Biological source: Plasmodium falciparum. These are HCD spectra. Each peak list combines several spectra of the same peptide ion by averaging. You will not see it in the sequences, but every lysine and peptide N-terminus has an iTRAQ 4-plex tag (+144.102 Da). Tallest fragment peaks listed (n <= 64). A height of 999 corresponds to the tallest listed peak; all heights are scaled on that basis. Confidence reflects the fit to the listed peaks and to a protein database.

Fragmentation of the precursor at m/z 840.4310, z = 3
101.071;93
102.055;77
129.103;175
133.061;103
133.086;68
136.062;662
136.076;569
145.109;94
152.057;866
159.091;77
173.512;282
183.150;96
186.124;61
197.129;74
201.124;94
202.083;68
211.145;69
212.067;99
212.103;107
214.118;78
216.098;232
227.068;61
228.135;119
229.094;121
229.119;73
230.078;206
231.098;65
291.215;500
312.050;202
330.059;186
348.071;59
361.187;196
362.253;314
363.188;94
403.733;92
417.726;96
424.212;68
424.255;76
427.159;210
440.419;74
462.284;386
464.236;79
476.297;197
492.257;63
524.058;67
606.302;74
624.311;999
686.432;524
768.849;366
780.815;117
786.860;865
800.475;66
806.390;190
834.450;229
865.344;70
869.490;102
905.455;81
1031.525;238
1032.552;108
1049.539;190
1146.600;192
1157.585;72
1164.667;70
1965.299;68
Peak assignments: 101.071 is Imm-Q; 136.076 is Imm-Y; 145.109 is cleaved tag; 291.215 is y1; 362.253 is y2; 476.297 is y3; 492.257 is b3-H2O; 606.302 is b4-H2O; 624.311 is b4; 686.432 is y5; 800.475 is y6; 834.450 is b6; 869.490 is y7-H3PO4; 1031.525 is b8-H2O; 1049.539 is b8; 1146.600 is y9-H3PO4
Candidates: {"YTTNPISQILNYS[Phospho]NPLNAK": "99%"}
Mods: phosphorylation on S13; Elemental formula: C104[13C]6H176N27[15N]2O36P; Explained intensity: 36%; Backbone bonds with an ion: 8 of 18